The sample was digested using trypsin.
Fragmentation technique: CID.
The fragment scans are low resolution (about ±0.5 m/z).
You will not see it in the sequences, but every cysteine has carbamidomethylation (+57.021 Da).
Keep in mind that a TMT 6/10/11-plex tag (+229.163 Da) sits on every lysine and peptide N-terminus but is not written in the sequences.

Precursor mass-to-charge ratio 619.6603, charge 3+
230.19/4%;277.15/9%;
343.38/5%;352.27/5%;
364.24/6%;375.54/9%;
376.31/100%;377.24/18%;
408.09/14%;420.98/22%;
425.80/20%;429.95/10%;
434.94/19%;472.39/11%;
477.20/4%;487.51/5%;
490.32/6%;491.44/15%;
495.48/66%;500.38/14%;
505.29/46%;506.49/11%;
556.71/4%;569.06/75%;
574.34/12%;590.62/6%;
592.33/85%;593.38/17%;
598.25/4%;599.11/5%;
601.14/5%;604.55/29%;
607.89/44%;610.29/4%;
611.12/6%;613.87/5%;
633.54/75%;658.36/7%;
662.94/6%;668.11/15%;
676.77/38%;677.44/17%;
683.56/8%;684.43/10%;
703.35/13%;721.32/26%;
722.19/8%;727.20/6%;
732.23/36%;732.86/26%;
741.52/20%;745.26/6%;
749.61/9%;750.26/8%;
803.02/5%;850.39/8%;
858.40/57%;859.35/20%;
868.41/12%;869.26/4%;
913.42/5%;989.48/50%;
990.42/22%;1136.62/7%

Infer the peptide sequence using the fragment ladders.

The 3+ precursor ion, m/z 619.6603, has neutral mass 1855.959 Da.

y series | from C-terminus | start H2O + H+ (19.018):
y1 376.31: +357.29 = K(+229.16)
y2 505.29: +128.98 = E
y3 592.33: +87.04 = S
y4 721.32: +128.99 = E
y5 868.41: +147.09 = F
Going from the last y ion to the whole peptide (MH+): 988.56 = an unassigned stretch

The b series goes from the N-terminus, and its starting value is a proton (1.007):
b2 472.39: +471.38 = perhaps E + L/I, or N + Q, after taking off the terminal +229.16 (order unknown)
b3 658.36: +185.97 = W
b4 745.26: +86.90 = S
b5 858.40: +113.14 = L/I
b6 989.48: +131.08 = M
b7 1136.62: +147.14 = F

Sequence with mass gaps: [gap 471.38]WSLMFESEK. I and L are not distinguished.

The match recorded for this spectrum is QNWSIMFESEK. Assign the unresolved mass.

- (+229.16)-QN: calculated 471.264, observed 471.38
Whole peptide: calculated 1855.954 Da, measured 1855.959.

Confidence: 99%
Ions assigned: 376.31 y1, 377.24 y1+i, 420.98 b5-18^2, 425.80 y5-18^2, 429.95 b5^2, 434.94 y5^2, 472.39 b2, 491.44 y6-18^2, 495.48 b6^2, 500.38 y6^2, 505.29 y2, 556.71 y7^2, 569.06 b7^2, 574.34 y3-18, 592.33 y3, 593.38 y3+i, 633.54 b8^2, 658.36 b3, 676.77 b9^2, 684.43 y9-18^2, 703.35 y4-18, 721.32 y4, 722.19 y4+i, 732.23 b10-18^2, 741.52 b10^2 or y10-18^2, 745.26 b4, 750.26 y10^2, 850.39 y5-18, 858.40 b5, 859.35 b5+i, 868.41 y5, 869.26 y5+i, 989.48 b6, 990.42 b6+i, 1136.62 b7